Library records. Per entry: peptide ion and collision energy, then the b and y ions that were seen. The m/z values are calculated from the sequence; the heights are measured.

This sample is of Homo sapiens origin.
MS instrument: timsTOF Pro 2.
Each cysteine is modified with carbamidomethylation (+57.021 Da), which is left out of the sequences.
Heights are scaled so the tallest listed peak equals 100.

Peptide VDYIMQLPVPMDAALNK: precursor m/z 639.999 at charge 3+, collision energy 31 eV
378.166   45 = b3
430.221   40 = y8++
491.250   31 = b4
516.314   37 = y5
622.291   35 = b5
631.341   48 = y6
750.349   100 = b6
762.381   47 = y7
859.434   26 = y8
863.433   42 = b7
958.503   25 = y9
960.486   27 = b8
1055.555   52 = y10

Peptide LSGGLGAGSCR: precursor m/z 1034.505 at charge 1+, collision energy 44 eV
422.182   92 = y3
607.262   100 = y6
613.330   81 = b8
720.346   73 = y7
860.393   83 = b10

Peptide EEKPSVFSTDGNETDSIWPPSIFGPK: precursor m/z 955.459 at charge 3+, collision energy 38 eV
745.424   93 = y7
818.852   80 = b15++
842.477   100 = y8
872.931   86 = y16++
1028.556   44 = y9
1282.595   52 = b23++
1420.623   33 = b13

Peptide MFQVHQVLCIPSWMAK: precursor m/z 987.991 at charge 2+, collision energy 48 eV
506.243   77 = b4
771.361   62 = b6
832.439   29 = y7
870.429   100 = b7
983.513   33 = b8
992.469   43 = y8
1204.622   28 = y10
1332.680   59 = y11
1568.808   56 = y13

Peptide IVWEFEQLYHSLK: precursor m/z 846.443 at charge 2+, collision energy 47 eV
347.229   13 = y3
399.239   100 = b3
484.288   70 = y4
528.282   61 = b4
647.351   88 = y5
760.435   25 = y6
888.494   23 = y7
932.451   74 = b7
1017.536   50 = y8
1164.605   58 = y9
1293.647   34 = y10

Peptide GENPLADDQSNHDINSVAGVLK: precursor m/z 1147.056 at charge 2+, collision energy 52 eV
398.167   83 = b4
511.251   81 = b5
812.342   100 = b8
900.551   30 = y9
1015.578   48 = y10

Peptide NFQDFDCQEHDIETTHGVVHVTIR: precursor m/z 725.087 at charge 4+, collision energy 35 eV
389.251   21 = y3
390.177   22 = b3
440.772   65 = y8++
488.319   100 = y4
505.204   38 = b4
509.301   80 = y9++
610.349   40 = y11++
625.378   38 = y5
724.446   28 = y6
731.412   72 = y13++
767.299   31 = b6
788.926   39 = y14++
823.515   26 = y7
857.455   50 = y15++
880.536   86 = y8
890.349   32 = b14++
921.977   49 = y16++
986.006   37 = y17++
1017.595   21 = y9
1066.021   26 = y18++
1118.643   10 = y10
1123.535   32 = y19++
1197.069   37 = y20++
1219.691   30 = y11

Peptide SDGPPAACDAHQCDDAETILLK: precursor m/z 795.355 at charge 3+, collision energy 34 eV
260.197   61 = y2
357.140   26 = b4
373.281   55 = y3
454.193   46 = b5
525.230   46 = b6
596.267   22 = b7
757.369   93 = y13++
787.492   55 = y7
814.883   49 = y14++
871.325   50 = b9
894.898   58 = y15++
930.417   99 = y16++
965.935   72 = y17++
1014.462   53 = y18++
1017.546   100 = y9
1062.988   38 = y19++

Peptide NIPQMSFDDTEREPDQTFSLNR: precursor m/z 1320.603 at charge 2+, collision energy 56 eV
584.286   61 = b5
865.453   46 = y7
933.413   100 = b8
1048.440   56 = b9
1434.632   85 = b12

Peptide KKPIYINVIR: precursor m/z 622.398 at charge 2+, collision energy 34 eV
257.197   61 = b2
501.314   100 = y4
614.398   15 = y5
777.462   95 = y6
890.546   20 = y7
987.599   99 = y8
1115.693   21 = y9

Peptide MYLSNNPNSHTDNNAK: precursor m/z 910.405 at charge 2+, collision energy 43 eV
295.111   52 = b2
332.193   100 = y3
408.195   37 = b3
446.236   58 = y4
495.227   49 = b4
561.263   60 = y5
609.270   54 = b5
662.310   31 = y6
723.313   48 = b6
799.369   36 = y7
820.366   34 = b7
886.401   40 = y8
934.409   38 = b8
1000.444   37 = y9
1097.497   70 = y10
1211.540   36 = y11
1259.547   49 = b11
1325.583   50 = y12

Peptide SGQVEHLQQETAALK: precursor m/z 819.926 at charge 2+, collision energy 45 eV
260.197   57 = y2
273.119   74 = b3
372.188   89 = b4
402.271   44 = y4
501.230   65 = b5
503.319   42 = y5
632.361   58 = y6
638.289   43 = b6
751.373   65 = b7
760.420   37 = y7
879.432   58 = b8
888.479   34 = y8
1001.563   49 = y9
1007.490   41 = b9
1136.533   36 = b10
1138.621   100 = y10
1267.664   17 = y11
1379.655   25 = b13

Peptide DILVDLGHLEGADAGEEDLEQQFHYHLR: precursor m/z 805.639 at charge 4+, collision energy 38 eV
288.203   51 = y2
342.202   40 = b3
363.196   34 = y5++
425.262   56 = y3
436.730   47 = y6++
441.271   39 = b4
500.759   54 = y7++
556.298   27 = b5
564.789   59 = y8++
588.325   35 = y4
617.327   21 = b12++
629.310   87 = y9++
710.359   70 = b14++
725.384   25 = y5
726.403   48 = b7
743.365   100 = y11++
807.887   65 = y12++
872.453   45 = y6
900.919   40 = y14++
936.437   69 = y15++
993.951   35 = y16++
1000.511   20 = y7
1057.980   22 = y18++
1122.501   45 = y19++
1128.570   37 = y8
1162.610   4 = b11
1179.043   23 = y20++
1257.612   23 = y9
1370.696   32 = y10